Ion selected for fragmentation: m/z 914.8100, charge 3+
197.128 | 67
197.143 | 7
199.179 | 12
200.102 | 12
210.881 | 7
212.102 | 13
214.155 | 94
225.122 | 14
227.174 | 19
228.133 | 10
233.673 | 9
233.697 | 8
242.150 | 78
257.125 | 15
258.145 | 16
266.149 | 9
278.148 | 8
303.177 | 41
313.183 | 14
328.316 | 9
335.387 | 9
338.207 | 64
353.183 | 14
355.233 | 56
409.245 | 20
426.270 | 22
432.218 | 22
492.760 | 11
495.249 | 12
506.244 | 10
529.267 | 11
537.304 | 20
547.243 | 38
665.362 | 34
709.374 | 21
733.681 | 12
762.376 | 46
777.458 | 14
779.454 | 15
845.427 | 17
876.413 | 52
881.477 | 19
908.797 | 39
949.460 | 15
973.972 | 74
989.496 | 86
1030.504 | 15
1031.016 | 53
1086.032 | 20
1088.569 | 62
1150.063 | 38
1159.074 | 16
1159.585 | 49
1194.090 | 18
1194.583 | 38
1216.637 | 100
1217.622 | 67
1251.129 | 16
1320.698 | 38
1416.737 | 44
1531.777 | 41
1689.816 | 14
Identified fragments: 303.177 y2, 432.218 y3, 547.243 y4, 762.376 y6, 876.413 y7, 989.496 y8, 495.249 y8++, 1088.569 y9, 1159.585 y10, 1216.637 y11, 665.362 y12++, 1416.737 y13, 1531.777 y14, 1689.816 y16, 845.427 y16++, 973.972 y19++, 1030.504 y20++, 1194.090 y23++, 242.150 b2, 355.233 b3, 426.270 b4, 1086.032 y21-NH3++, 1150.063 y22-NH3++, 225.122 b2-NH3, 338.207 b3-NH3, 409.245 b4-NH3, 537.304 b5-NH3, 777.458 b7-H2O, 214.155 a2, 908.797 prec-NH3+++, 199.179 int LL-CO, 200.102 int AQ, 227.174 int LL, 228.133 int LN, 257.125 int QQ, 258.145 int SIG, 1194.583 y23++ 13C
Match: QLLAQQLGAESADSIGAVLNSKDEQR with an M+1 precursor
Assignment confidence: high, 90%
Mods: none; Elemental formula: C114H193N35O43; Calculated mass: 2740.3992 Da; Cleavages seen: 18 of 25; From protein: N(6)-adenosine-methyltransferase non-catalytic subunit METTL14 (METTL14, Q9HCE5); Protein positions: 17-42; Protein's organism: Homo sapiens; Measured neutral mass: 2741.408 Da (M+1 peak); Order not shown by the fragments: Q1-L2, G8-E10, S11-A12, S21-K22, Q25-R26

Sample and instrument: Organism(s): Homo sapiens. HEK cells SILAC-labelled and pulsed with azidohomoalanine; newly synthesized proteins enriched by click chemistry (BONCAT) or whole lysate used; tryptic peptides fractionated by HILIC; LC-MS/MS on Q Exactive. Conditions of this sample: material: cultured cells; fraction: HILIC fraction 13. Enzyme used for proteolysis: trypsin. Acquired with HCD fragmentation.